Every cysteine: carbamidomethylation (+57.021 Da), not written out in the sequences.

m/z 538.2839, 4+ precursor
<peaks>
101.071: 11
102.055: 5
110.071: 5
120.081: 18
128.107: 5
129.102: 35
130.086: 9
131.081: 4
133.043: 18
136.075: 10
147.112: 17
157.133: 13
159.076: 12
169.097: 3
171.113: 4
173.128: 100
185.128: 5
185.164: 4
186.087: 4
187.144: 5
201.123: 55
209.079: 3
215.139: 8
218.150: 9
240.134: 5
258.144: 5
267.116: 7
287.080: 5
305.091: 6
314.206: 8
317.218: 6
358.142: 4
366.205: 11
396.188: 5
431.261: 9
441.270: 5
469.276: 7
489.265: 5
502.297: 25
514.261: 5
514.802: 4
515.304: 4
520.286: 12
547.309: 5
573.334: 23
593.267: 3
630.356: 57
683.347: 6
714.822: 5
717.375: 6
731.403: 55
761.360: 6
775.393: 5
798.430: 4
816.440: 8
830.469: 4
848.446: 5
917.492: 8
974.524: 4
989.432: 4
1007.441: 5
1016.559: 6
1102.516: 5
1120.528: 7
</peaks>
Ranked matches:
#1 TVLTGTKDTVCSGVTGAANVAK, almost certain
Elemental formula: C89H156N26O33S | Calculated mass: 2149.1049 Da | Matched intensity: 70% | Bonds covered: 14 of 21 | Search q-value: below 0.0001 | Source protein: Perilipin-4 (PLIN4, Q96Q06) | Protein's organism: Homo sapiens | Residues whose order the peaks leave open: T1-V2, T4-D8, S12-G13, G16-A17
Assignments:
y1-H2O+: 129.102
y1-NH3+: 130.086
int TG-CO: 131.081
imm C(cam): 133.043
y1+: 147.112
int TG: 159.076
int VA: 171.113
a2+: 173.128
int AN: 186.087
int LT-CO: 187.144
b2+: 201.123
int LT: 215.139
y2+: 218.150
int GVT-H2O: 240.134
int GVT: 258.144
int CSG-H2O: 287.080
int CSG: 305.091
b3+: 314.206
y3+: 317.218
y8++: 366.205
y4+: 431.261
y5+: 502.297
y7+: 630.356
prec+++: 717.375
y8+: 731.403
b8-H2O+: 798.430
b8+: 816.440
y9+: 830.469
b9+: 917.492
y11+: 974.524
b10+: 1016.559

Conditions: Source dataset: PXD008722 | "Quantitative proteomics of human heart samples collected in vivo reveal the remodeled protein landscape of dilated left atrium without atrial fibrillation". Source species: Homo sapiens. Experimental condition: material: right atrium biopsy; clinical group: mitral valve regurgitation; fraction: 6. Digested with trypsin. Acquisition details: instrument Q Exactive, fragmentation HCD.